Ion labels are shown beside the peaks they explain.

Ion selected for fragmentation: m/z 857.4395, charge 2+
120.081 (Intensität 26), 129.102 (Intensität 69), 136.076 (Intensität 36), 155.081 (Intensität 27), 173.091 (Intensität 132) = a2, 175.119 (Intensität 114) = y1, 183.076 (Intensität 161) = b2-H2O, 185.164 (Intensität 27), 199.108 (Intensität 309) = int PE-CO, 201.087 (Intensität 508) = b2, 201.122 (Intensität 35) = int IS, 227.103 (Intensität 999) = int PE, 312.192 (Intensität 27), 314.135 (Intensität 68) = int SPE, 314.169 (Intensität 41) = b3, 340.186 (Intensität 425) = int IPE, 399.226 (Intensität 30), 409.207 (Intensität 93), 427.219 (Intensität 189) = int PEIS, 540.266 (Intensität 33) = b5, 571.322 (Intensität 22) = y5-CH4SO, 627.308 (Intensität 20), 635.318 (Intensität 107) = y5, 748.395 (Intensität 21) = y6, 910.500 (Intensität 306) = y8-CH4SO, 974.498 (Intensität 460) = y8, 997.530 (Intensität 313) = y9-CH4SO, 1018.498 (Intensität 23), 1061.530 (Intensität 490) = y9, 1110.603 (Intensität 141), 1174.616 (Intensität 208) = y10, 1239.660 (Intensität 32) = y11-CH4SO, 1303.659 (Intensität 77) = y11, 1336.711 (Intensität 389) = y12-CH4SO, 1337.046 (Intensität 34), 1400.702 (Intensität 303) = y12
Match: EAIPEISPEIAELM(ox)R
Confidence: 99%
Alternatives: none in contention
Modified residues: oxidation on M14 | Monoisotopic mass: 1712.8655 Da | Backbone bonds with an ion: 9 of 14 | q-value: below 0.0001 | Residues whose order the peaks leave open: E1-A2, P8-E9, A11-M14

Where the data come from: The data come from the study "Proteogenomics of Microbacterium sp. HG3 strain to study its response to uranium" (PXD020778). Biological source: Microbacterium sp. The sample: strain: HG3. Protease for the digest: trypsin. Mass spectrometer used: Q Exactive HF.